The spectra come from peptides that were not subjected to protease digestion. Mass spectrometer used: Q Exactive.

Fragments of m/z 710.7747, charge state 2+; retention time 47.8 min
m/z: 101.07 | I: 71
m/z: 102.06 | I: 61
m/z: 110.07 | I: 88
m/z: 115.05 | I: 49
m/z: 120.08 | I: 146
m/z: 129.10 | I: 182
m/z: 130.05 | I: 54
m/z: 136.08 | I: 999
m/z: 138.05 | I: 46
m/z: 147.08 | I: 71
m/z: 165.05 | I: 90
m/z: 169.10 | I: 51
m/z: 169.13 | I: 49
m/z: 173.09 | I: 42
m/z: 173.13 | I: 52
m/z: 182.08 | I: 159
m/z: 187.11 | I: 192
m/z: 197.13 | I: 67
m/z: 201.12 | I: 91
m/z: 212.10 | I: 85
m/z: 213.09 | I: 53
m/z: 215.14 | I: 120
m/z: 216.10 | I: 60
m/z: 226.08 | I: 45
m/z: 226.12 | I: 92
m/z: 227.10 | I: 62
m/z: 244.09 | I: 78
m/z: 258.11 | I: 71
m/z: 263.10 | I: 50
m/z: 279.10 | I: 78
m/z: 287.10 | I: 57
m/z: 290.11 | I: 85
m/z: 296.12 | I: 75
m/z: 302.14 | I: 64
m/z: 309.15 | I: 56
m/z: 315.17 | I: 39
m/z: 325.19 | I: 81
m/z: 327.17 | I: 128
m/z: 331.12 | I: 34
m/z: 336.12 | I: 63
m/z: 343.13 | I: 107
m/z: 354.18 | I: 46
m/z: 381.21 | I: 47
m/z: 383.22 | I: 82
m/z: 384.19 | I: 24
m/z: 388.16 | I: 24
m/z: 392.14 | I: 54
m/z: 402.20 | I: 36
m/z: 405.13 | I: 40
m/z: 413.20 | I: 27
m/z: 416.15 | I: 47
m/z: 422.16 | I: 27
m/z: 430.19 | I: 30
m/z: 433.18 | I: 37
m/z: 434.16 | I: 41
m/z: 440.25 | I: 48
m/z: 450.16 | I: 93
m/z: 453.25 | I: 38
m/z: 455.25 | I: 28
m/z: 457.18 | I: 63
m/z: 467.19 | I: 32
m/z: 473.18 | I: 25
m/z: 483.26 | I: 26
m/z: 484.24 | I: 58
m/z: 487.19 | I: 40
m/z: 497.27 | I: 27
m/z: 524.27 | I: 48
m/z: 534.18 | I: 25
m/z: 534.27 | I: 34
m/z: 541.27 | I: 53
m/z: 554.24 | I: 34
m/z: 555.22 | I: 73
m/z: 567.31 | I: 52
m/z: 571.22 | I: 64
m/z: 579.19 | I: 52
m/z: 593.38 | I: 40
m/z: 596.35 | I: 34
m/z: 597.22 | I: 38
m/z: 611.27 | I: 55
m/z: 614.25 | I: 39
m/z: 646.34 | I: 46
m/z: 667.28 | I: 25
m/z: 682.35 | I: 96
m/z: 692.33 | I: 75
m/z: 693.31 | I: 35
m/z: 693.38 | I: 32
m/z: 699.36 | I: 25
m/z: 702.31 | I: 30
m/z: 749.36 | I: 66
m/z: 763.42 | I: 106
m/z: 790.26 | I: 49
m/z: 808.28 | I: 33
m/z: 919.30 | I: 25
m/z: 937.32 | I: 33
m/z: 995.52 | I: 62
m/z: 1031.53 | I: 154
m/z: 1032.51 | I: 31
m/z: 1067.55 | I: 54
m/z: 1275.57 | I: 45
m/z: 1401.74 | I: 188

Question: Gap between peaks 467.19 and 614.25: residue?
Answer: The spacing comes out at 147.06. That corresponds to phenylalanine (F), residue mass 147.07.

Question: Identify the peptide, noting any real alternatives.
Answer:
1. DGYNEGGNFGGGNY (0.99)

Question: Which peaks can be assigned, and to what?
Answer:
mz,ion
136.08,Y immonium
182.08,y1
120.08,F immonium
450.16,b4
279.10,y2-NH3
244.09,int(EGG)
296.12,y2
336.12,b3
102.06,E immonium
579.19,b5
790.26,b8-NH3
226.08,int(EGG-H2O)
614.25,y6
597.22,y6-NH3
937.32,b9-NH3
467.19,y5
422.16,a4